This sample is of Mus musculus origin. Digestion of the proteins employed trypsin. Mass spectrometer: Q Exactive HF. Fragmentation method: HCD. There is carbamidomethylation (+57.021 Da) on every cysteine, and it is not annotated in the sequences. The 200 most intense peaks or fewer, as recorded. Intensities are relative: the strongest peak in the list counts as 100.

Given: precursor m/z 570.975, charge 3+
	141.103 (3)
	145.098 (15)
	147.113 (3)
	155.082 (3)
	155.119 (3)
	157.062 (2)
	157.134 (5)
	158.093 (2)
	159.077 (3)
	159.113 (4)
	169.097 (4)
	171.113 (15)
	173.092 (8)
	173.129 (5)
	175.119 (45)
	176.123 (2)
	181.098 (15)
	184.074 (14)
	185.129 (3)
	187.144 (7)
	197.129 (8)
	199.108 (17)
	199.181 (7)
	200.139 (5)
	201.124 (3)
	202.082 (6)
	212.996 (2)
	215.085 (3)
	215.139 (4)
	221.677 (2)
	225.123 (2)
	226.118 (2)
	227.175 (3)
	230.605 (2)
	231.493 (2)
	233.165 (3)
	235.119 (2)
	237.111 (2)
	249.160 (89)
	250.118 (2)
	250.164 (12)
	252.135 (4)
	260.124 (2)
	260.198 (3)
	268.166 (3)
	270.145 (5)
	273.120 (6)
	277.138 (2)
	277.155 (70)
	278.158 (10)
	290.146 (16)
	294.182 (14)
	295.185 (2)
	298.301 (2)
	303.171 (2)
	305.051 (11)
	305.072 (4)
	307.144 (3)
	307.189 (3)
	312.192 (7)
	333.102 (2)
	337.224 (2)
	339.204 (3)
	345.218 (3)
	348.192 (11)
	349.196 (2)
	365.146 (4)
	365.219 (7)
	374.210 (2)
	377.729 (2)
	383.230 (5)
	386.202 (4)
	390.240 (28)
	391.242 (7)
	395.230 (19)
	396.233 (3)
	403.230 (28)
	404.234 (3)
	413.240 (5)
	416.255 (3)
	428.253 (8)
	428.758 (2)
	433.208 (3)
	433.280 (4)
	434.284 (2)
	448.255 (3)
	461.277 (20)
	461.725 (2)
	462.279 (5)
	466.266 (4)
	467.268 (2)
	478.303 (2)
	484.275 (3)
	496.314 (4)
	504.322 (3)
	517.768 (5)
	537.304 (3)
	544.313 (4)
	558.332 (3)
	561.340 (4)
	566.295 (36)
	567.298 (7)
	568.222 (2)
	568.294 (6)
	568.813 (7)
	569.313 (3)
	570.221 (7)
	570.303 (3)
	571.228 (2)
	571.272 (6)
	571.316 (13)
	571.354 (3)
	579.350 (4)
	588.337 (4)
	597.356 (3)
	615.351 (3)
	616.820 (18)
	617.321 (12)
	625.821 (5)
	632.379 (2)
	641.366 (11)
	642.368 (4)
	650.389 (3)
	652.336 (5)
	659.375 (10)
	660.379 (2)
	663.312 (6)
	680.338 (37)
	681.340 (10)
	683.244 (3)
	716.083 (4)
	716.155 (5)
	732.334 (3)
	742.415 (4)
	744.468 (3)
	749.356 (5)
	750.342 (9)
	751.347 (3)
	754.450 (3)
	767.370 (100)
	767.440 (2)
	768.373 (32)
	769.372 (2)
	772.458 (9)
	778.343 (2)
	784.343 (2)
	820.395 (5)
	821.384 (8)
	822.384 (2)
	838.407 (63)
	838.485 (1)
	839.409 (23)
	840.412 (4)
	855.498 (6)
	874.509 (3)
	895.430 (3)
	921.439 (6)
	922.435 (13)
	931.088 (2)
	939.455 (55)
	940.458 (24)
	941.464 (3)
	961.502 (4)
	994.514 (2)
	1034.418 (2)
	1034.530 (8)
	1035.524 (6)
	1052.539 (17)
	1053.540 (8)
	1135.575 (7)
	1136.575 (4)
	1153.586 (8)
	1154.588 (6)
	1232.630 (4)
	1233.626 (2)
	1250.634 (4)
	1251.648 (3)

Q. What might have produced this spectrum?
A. IYLAPTLTASNYLDR (0.99)

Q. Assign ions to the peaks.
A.
175.119	y1 +R
290.146	y2 +D
403.230	y3 +L
566.295	y4 +Y
680.338	y5 +N
767.370	y6 +S
838.407	y7 +A
939.455	y8 +T
1052.539	y9 +L
1153.586	y10 +T
1250.634	y11 +P
625.821	y11++
277.155	b2 +IY
390.240	b3 +L
461.277	b4 +A
558.332	b5 +P
659.375	b6 +T
772.458	b7 +L
158.093	y1-NH3
273.120	y2-NH3
386.202	y3-NH3
663.312	y5-NH3
749.356	y6-H2O
750.342	y6-NH3
820.395	y7-H2O
821.384	y7-NH3
921.439	y8-H2O
922.435	y8-NH3
1034.530	y9-H2O
517.768	y9-H2O++
1135.575	y10-H2O
568.294	y10-H2O++
1232.630	y11-H2O
616.820	y11-H2O++
652.336	y12-H2O++
641.366	b6-H2O
754.450	b7-H2O
855.498	b8-H2O
249.160	a2
433.280	a4
744.468	a7
141.103	internal AP-CO
145.098	internal TA-CO
155.082	internal TA-H2O
157.134	internal LA-CO
159.077	internal AS
169.097	internal AP
171.113	internal PT-CO
173.092	internal TA
181.098	internal PT-H2O
184.074	internal SN-H2O
185.129	internal LA
187.144	internal TL-CO
197.129	internal TL-H2O
199.108	internal PT
202.082	internal SN
215.139	internal TL
252.135	internal APT-H2O
260.124	internal TAS
270.145	internal APT
294.182	internal PTL-H2O
312.192	internal PTL
348.192	internal YLA
365.146	internal SNY
383.230	internal LAPT
413.240	internal PTLT
484.275	internal PTLTA
176.123	y1 isotope
250.164	a2 isotope
278.158	b2 isotope
295.185	internal PTL-H2O isotope
349.196	internal YLA isotope
391.242	b3 isotope
404.234	y3 isotope
434.284	a4 isotope
462.279	b4 isotope
567.298	y4 isotope
617.321	y11-H2O++ isotope
642.368	b6-H2O isotope
660.379	b6 isotope
681.340	y5 isotope
751.347	y6-NH3 isotope
768.373	y6 isotope
769.372	y6 2nd isotope
822.384	y7-NH3 isotope
839.409	y7 isotope
840.412	y7 2nd isotope
940.458	y8 isotope
941.464	y8 2nd isotope
1053.540	y9 isotope
1136.575	y10-H2O isotope
1154.588	y10 isotope
1233.626	y11-H2O isotope
1251.648	y11 isotope